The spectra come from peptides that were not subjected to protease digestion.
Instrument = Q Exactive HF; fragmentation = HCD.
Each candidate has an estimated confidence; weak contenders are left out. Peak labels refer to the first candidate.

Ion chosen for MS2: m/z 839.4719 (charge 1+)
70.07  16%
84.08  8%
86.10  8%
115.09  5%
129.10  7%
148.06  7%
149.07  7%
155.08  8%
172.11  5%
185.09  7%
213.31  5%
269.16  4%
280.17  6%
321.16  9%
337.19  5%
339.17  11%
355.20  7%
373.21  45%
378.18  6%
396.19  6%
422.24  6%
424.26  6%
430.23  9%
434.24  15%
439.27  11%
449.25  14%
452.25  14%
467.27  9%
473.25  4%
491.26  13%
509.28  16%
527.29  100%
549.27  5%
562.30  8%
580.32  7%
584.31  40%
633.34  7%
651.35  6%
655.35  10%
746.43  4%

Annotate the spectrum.
imm(P) 70.07
imm(L/I) 86.10
internal-GP 155.08
internal-PS 185.09
internal-PGPS 339.17
y4-H2O 355.20
y4 373.21
y5 430.23
a6 439.27
b6-H2O 449.25
internal-PGPSL 452.25
b6 467.27
y6-H2O 509.28
y6 527.29
y7 584.31
b8-H2O 633.34
b8 651.35
y8 655.35
b9-H2O 746.43

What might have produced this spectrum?
LAAGPGPSLG, almost certain, 99%

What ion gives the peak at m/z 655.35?
Assignment for m/z 655.35: y8, i.e. the last 8 residues (AGPGPSLG), charge 1+.

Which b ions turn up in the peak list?
b6 and b8.

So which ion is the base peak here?
The annotation at m/z 527.29 is y6, which stands for the last 6 residues (PGPSLG), charge 1+.